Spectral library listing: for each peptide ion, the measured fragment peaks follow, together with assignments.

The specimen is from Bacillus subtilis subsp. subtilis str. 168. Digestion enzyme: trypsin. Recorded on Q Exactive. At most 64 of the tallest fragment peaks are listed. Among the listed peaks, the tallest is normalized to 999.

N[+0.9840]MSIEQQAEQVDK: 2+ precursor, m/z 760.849
100.211: 103
129.103: 180 (y1-H2O)
138.039: 110
147.113: 270 (y1)
152.658: 109
155.081: 129
171.077: 355
171.112: 358
173.129: 374
192.069: 999
212.020: 656
219.080: 306 (a2)
224.041: 379
240.099: 136
247.075: 278 (b2)
262.142: 160 (y2)
274.060: 122
316.096: 565 (b3-H2O)
323.183: 123
329.145: 188 (int QAE)
334.106: 233 (b3)
338.484: 129
447.190: 222 (b4)
489.271: 218 (y4)
689.346: 146 (y6)
945.464: 259 (y8)
1007.000: 150
1074.513: 219 (y9)
1267.596: 133
How sure: confident